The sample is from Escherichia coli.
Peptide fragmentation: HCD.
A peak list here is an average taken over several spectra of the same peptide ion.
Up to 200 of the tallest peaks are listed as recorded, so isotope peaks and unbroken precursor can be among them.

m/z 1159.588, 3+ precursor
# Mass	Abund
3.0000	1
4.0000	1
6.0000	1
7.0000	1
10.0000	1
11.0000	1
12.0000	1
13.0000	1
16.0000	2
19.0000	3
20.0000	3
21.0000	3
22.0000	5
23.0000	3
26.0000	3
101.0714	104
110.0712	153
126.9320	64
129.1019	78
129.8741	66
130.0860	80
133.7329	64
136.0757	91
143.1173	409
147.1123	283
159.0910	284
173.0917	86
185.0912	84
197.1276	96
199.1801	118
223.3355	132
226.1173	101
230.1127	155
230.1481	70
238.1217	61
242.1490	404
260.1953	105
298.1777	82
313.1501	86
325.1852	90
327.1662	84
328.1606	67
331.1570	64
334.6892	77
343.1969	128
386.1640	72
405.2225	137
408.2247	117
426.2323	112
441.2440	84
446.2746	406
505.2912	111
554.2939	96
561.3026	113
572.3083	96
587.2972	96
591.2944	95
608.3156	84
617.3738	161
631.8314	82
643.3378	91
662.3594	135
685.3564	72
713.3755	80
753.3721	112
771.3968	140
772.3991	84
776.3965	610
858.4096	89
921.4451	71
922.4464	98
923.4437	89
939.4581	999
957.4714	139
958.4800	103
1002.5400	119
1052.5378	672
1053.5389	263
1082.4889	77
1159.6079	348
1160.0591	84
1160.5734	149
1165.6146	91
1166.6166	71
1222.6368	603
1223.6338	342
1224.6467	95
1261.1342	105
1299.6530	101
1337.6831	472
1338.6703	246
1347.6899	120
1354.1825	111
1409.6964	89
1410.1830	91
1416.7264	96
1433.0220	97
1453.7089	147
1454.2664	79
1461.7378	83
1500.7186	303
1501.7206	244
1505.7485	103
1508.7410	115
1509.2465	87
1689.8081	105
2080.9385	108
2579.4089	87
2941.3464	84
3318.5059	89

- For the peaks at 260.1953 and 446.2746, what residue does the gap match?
  Spacing 186.0793 -> tryptophan (W), residue mass 186.0793.

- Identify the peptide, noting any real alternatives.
  VAATTQAQWPVHAVITNSTYDGLLYNTDWIK - high, 99%

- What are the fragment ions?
  101.0714 → imm Q
110.0712 → imm H
129.1019 → y1-H2O
130.0860 → y1-NH3
136.0757 → imm Y
143.1173 → a2
147.1123 → y1
159.0910 → imm W
173.0917 → internal AT
197.1276 → internal PV
230.1127 → internal TQ
242.1490 → b3
260.1953 → y2
313.1501 → internal TTQ-H2O
325.1852 → b4-H2O
328.1606 → internal QAQ
331.1570 → internal TTQ
343.1969 → b4
405.2225 → internal PVHA
426.2323 → b5-H2O
446.2746 → y3
554.2939 → b6-H2O
561.3026 → y4
572.3083 → b6
617.3738 → internal PVHAVI
643.3378 → b7
662.3594 → y5
753.3721 → b8-H2O
771.3968 → b8
772.3991 → b8 13C
776.3965 → y6
921.4451 → y7-H2O
922.4464 → y7-NH3
923.4437 → y7-NH3 13C
939.4581 → y7
957.4714 → b9
958.4800 → b9 13C
1052.5378 → y8
1053.5389 → y8 13C
1165.6146 → y9
1166.6166 → y9 13C
1222.6368 → y10
1223.6338 → y10 13C
1224.6467 → y10 13C2
1261.1342 → b24-NH3++
1337.6831 → y11
1338.6703 → y11 13C
1500.7186 → y12
1501.7206 → y12 13C
1508.7410 → y26-NH3++
1509.2465 → y26-NH3++ 13C

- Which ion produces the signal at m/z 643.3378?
  The identity of the m/z 643.3378 peak is b7: the first 7 residues (VAATTQA), charge 1+.

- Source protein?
  Constitutive lysine decarboxylase (ldcC, P52095), residues 289 to 319.

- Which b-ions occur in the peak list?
  b3, b4, b6, b7, b8 and b9.

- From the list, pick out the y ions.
  y1, y2, y3, y4, y5, y6, y7, y8, y9, y10, y11 and y12.